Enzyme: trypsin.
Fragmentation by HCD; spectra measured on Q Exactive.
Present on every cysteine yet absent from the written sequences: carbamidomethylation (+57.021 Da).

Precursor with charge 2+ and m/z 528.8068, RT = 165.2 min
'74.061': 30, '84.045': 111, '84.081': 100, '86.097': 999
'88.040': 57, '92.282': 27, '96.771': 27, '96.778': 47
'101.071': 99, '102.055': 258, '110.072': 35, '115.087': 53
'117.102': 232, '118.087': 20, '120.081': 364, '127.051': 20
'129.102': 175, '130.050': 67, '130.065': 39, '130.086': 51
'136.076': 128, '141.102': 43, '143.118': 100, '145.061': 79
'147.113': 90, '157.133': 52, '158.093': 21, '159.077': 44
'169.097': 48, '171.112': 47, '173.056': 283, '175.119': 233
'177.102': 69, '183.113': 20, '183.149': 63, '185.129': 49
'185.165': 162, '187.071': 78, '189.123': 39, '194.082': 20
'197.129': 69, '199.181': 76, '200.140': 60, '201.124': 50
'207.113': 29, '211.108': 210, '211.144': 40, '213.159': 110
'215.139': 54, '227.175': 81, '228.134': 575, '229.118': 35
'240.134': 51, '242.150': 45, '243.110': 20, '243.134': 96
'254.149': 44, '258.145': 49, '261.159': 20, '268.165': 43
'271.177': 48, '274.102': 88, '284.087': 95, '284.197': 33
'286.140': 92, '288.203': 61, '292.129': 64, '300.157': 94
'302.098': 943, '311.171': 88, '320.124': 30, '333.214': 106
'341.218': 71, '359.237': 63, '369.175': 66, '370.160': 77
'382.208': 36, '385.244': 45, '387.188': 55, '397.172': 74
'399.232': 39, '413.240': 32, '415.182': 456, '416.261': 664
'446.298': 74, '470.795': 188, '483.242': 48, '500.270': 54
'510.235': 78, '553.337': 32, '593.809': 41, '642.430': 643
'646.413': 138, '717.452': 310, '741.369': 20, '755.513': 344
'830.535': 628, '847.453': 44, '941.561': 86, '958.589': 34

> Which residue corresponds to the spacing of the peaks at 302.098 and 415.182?
The spacing of 113.084 matches leucine or isoleucine (L/I), whose residue mass is 113.084.

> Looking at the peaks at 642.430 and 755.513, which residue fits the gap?
Difference 113.083, in line with leucine or isoleucine (L/I) (residue mass 113.084).

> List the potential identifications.
DGELILGALR (near certain)

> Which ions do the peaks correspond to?
84.045 [imm. E-18] | 86.097 [imm. L/I] | 88.040 [a1] | 102.055 [imm. E] | 143.118 [internal-LG-28] | 145.061 [a2] | 157.133 [internal-AL-28] | 158.093 [y1-17] | 159.077 [internal-GE-28] | 171.112 [internal-LG] | 173.056 [b2] | 175.119 [y1] | 185.129 [internal-AL] | 187.071 [internal-GE] | 199.181 [internal-LI-28] | 215.139 [internal-EL-28] | 227.175 [internal-LI] | 242.150 [internal-LGA] | 243.134 [internal-EL] | 271.177 [y2-17] | 274.102 [a3] | 284.087 [b3-18] | 284.197 [internal-ILG] | 288.203 [y2] | 300.157 [internal-GEL] | 302.098 [b3] | 359.237 [y3] | 387.188 [a4] | 397.172 [b4-18] | 399.232 [y4-17] | 413.240 [internal-GELI] | 415.182 [b4] | 416.261 [y4] | 642.430 [y6] | 755.513 [y7]
Apparently also in the isolation window: VQLASLLSVK, charge 2, m/z 529.33; its peaks: 147.113 [y1] | 228.134 [b2] | 333.214 [y3] | 341.218 [b3] | 446.298 [y4] | 646.413 [y6] | 717.452 [y7] | 830.535 [y8] | 958.589 [y9]